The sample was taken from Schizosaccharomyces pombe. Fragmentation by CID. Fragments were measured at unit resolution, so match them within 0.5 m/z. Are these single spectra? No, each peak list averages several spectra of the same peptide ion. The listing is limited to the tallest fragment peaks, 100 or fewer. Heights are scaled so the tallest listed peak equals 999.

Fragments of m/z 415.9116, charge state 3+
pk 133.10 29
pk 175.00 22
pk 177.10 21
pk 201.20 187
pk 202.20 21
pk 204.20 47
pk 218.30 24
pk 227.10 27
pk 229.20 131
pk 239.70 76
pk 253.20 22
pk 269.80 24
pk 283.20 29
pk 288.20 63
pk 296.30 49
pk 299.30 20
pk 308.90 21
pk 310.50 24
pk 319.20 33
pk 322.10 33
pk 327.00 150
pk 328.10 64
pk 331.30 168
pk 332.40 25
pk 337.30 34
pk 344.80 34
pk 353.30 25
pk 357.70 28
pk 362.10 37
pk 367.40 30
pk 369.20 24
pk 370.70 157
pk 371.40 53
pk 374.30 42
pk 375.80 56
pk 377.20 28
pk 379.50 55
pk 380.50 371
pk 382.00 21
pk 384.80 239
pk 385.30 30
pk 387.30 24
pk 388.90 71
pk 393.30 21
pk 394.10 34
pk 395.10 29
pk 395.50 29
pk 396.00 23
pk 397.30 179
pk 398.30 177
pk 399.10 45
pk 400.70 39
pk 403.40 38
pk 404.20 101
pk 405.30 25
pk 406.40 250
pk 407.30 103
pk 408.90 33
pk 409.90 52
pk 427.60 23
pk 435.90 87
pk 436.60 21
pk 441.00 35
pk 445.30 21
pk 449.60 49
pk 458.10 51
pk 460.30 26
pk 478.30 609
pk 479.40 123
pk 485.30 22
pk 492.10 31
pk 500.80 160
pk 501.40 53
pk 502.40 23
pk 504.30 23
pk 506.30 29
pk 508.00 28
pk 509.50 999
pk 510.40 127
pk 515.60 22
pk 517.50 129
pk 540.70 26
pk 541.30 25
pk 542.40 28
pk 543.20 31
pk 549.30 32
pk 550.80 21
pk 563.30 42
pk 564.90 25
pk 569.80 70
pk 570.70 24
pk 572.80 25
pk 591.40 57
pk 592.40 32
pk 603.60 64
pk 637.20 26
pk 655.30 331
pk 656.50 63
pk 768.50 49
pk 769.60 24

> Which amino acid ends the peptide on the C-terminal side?
K = lysine.

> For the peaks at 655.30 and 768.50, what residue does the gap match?
Spacing 113.20 -> leucine or isoleucine (L/I), residue mass 113.08.

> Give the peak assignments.
331.30 is y3+ +LAK, 478.30 is y4+ +F, 591.40 is y5+ +I, 509.50 is y9++, 229.20 is b2+ +DI, 655.30 is b6+, 768.50 is b7+ +I, 384.80 is b7++, 201.20 is a2+ or y2-NH3+, 500.80 is y9-NH3++ or y9-H2O++, 479.40 is y4+ isotope, 769.60 is b7+ isotope

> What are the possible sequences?
DIKPSNIFLAK
ID confidence: almost certain, 99%

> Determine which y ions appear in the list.
y3, y4, y5 and y9.

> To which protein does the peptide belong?
Eukaryotic translation initiation factor 2-alpha kinase 2 (hri2, Q9UTE5), residues 417 to 427.